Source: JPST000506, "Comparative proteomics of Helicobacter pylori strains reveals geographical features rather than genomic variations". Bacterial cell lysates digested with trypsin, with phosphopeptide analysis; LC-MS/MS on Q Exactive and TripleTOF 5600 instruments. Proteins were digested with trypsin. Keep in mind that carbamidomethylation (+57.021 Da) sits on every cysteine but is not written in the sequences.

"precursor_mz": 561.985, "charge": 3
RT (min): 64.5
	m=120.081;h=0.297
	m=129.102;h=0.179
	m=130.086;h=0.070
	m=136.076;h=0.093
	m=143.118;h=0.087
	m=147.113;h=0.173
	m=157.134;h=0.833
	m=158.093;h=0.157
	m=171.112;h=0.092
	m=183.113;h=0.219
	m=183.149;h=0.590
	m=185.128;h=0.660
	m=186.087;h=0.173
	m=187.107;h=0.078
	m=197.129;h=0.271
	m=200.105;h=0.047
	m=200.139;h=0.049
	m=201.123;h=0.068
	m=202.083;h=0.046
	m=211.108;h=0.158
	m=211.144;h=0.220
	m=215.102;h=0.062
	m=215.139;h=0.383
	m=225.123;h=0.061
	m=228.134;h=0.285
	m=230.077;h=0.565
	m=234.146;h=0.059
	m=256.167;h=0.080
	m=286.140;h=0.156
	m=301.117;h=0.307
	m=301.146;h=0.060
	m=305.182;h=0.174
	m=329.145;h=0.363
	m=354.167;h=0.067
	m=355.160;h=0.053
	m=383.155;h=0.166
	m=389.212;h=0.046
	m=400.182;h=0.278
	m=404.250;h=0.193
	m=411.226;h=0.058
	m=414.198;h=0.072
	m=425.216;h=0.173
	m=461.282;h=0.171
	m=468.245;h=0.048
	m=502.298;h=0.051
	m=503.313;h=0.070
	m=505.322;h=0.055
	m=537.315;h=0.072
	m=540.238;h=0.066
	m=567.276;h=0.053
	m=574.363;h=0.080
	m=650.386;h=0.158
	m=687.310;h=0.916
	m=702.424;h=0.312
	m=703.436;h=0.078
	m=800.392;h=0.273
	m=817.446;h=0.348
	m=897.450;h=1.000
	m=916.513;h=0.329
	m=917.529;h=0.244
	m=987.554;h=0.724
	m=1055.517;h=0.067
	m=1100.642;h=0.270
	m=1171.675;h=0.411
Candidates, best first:
1) IANDVAIAVDQLGTRK: 99%
Mods: none
Formula: C72H126N22O24
Theoretical neutral mass: 1682.9315 Da
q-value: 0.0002
From protein: Ribonucleoside-diphosphate reductase subunit alpha (nrdA, P55982)
Neutral mass: 1682.933 Da
Stretches of unproven order: I1-A2, N3-D4, G13-R15
Fragment matches:
y1 147.113
y4 461.282
y5 574.363
y6 702.424
y7 817.446
y8 916.513
y9 987.554
y10 1100.642
y11 1171.675
b2 185.128
b4 414.198
y1-H2O 129.102
y1-NH3 130.086
b6-NH3 567.276
a2 157.134
int AIA 256.167
int DVA 286.140
int NDV 329.145
int ANDV 400.182